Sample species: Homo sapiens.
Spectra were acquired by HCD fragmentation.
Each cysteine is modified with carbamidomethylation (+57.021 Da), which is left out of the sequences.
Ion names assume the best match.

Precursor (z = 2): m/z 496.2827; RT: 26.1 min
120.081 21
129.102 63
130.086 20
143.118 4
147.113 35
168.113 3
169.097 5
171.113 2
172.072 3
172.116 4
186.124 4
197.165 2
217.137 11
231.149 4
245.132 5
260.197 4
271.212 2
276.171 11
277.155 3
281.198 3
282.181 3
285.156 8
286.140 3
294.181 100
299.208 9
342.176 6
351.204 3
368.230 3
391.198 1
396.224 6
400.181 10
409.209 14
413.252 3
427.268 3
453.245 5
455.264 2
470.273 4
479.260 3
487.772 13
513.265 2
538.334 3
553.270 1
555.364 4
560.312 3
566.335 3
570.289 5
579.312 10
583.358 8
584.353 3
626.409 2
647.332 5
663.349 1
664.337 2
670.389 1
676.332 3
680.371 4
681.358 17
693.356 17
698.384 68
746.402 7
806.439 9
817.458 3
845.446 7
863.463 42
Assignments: y1 +K at 147.113, y2 +F at 294.181, y3 +D at 409.209, y5 +GI at 579.312, y6 +N at 693.356, y7 +I at 806.439, y8 +G at 863.463, b2 +KG at 186.124, b3 +I at 299.208, b4 +N at 413.252, b5 +G at 470.273, b6 +I at 583.358, b7 +D at 698.384, b8 +F at 845.446, y1-H2O at 129.102, y1-NH3 at 130.086, y2-H2O at 276.171, y2-NH3 at 277.155, y3-H2O at 391.198, y6-NH3 at 676.332, b2-H2O at 168.113, b2-NH3 at 169.097, b3-H2O at 281.198, b3-NH3 at 282.181, b4-NH3 at 396.224, b5-NH3 at 453.245, b6-NH3 at 566.335, b7-H2O at 680.371, b7-NH3 at 681.358, a3 at 271.212, a6 at 555.364, a7 at 670.389, a8 at 817.458, prec-NH3++ at 487.772, int. GI-CO at 143.118, int. GI at 171.113, int. NG at 172.072, int. GIN at 285.156, int. GID at 286.140, int. GING at 342.176, int. NGID at 400.181, Imm-F at 120.081
What it could be:
  KGINGIDFK: very strong, 99%
Monoisotopic mass: 990.5498 Da | Mass error: +1.0 ppm | Explained intensity: 88% | Source protein: Ceramide transfer protein (CERT1, Q9Y5P4) | Location: 234-242 | Organism: Homo sapiens | Order not fixed by the main ion series: none